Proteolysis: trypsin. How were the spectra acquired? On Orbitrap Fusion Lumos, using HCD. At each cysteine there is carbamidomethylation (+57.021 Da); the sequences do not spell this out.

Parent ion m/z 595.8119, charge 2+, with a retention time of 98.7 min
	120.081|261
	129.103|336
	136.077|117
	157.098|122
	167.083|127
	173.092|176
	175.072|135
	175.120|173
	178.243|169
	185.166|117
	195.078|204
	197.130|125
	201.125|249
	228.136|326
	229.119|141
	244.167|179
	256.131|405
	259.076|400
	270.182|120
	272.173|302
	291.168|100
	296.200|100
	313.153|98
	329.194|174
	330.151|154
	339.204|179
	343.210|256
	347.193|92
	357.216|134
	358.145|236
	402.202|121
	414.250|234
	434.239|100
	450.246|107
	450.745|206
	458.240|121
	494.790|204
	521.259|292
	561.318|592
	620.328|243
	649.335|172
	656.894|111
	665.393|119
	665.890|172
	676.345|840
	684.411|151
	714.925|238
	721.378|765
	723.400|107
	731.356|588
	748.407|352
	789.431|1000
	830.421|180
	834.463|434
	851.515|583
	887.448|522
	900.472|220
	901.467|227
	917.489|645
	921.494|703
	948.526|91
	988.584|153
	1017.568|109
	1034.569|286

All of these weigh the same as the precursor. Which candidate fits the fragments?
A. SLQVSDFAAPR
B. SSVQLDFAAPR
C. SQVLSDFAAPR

SSVQLDFAAPR, option B.

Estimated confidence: 0.99
Explained peaks:
m/z 175.120: y(1)
m/z 272.173: y(2)
m/z 343.210: y(3)
m/z 414.250: y(4)
m/z 561.318: y(5)
m/z 676.345: y(6)
m/z 789.431: y(7)
m/z 917.489: y(8)
m/z 175.072: b(2)
m/z 402.202: b(4)
m/z 450.246: y(8)-H2O(2+)
m/z 256.131: b(3)-H2O
m/z 120.081: Imm-F